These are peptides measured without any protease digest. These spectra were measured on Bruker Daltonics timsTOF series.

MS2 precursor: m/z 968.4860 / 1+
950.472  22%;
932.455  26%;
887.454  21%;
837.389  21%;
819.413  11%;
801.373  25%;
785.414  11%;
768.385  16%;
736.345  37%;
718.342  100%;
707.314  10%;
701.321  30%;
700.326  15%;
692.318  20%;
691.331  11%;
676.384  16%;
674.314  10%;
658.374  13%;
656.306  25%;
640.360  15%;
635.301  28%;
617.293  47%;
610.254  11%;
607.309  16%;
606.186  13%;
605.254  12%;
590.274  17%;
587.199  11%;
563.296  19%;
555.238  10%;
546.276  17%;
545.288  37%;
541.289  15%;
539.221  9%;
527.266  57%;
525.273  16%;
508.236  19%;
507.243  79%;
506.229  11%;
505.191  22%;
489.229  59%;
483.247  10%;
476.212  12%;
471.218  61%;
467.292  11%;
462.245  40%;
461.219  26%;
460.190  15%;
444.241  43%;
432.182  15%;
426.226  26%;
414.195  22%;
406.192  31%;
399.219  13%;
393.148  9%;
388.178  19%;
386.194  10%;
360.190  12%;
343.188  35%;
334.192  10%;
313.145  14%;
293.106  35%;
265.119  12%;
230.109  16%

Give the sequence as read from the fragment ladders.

The precursor's neutral mass is 967.479 Da, given m/z 968.4860 and charge 1+.

Start at 19.018 (water plus a proton) and follow the y series from the C-terminus:
y ion 334.192: +315.174 = a stretch that the mass alone does not identify
y ion 462.245: +128.053 = Q
y ion 563.296: +101.051 = T
y ion 676.384: +113.088 = L/I
What is left from the last y ion to MH+: 292.10 = a mass that would fit E + Y

b ladder (N-terminus first), start = proton (1.007):
b2 293.106: +292.099 = a mass that would fit E + Y
b3 406.192: +113.086 = L/I
b4 507.243: +101.051 = T
b5 635.301: +128.058 = Q
b6 736.345: +101.044 = T
b7 837.389: +101.044 = T
Mass difference, last b ion to MH+ minus H2O: 113.09 = L/I

That gives {292.099}LTQTTL; these steps do not settle the rest. L = Leu or Ile.

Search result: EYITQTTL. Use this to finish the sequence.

292.099 = EY (calculated 292.106)
Whole peptide: calculated 967.486 Da, measured 967.479.

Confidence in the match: secure
Assigned peaks: 230.11 is TQ internal | 265.12 is a2 | 293.11 is b2 | 334.19 is y3 | 343.19 is ITQ internal | 406.19 is b3 | 444.24 is y4-H2O | 462.25 is y4 | 489.23 is b4-H2O | 507.24 is b4 | 545.29 is y5-H2O | 546.28 is y5-NH3 | 563.30 is y5 | 607.31 is a5 | 617.29 is b5-H2O | 635.30 is b5 | 658.37 is y6-H2O | 676.38 is y6 | 718.34 is b6-H2O | 736.35 is b6 | 837.39 is b7 | 950.47 is prec-H2O